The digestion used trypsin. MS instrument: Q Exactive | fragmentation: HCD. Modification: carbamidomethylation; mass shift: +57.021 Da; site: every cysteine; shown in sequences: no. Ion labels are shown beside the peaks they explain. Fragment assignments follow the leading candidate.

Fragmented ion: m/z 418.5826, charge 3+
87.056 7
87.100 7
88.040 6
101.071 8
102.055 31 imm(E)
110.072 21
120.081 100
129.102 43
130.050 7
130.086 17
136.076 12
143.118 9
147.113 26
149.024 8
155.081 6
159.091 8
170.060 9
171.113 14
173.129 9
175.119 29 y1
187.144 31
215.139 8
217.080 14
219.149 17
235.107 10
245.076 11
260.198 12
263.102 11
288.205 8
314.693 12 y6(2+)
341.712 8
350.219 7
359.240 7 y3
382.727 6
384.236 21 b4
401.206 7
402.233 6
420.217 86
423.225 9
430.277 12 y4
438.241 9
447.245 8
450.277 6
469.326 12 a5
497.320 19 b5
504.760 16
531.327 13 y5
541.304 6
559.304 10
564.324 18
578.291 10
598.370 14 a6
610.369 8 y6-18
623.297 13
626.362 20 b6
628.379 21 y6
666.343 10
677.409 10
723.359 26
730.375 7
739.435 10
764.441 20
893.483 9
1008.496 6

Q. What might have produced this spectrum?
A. RGLGLEPTALAR
Reliability: confident, 99%
Further peaks fit a co-eluting peptide: VFDESLNFRK/3 at m/z 418.89, with 147.113 y1 | 564.324 y4 | 677.409 y5 | 764.441 y6 | 893.483 y7